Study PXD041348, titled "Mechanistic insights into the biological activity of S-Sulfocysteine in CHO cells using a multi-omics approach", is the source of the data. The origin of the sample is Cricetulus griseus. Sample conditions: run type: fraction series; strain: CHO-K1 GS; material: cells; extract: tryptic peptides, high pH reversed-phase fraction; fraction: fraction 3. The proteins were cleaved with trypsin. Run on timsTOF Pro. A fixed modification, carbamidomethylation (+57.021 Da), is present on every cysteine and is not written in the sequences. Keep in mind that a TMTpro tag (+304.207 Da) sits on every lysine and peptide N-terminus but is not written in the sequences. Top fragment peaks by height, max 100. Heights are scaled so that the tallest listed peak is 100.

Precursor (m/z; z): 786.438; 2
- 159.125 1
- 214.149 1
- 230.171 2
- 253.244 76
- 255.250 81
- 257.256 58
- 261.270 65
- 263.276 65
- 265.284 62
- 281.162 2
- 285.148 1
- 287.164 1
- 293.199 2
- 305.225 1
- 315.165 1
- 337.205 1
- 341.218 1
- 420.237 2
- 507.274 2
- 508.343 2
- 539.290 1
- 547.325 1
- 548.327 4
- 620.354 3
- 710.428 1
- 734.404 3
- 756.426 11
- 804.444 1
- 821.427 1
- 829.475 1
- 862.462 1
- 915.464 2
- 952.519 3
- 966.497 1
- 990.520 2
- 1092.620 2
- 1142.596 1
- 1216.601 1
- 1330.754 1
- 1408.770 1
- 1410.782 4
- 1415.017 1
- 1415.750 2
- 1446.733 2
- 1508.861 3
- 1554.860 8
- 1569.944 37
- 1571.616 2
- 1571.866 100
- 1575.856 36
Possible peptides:
  SDLNGAQMK	tentative, 45%
Observed mass: 1570.861 Da
Ion assignments:
507.274: b2
620.354: b3
710.428: y3
734.404: b4
862.462: b6
952.519: y6
990.520: b7
1571.866: precursor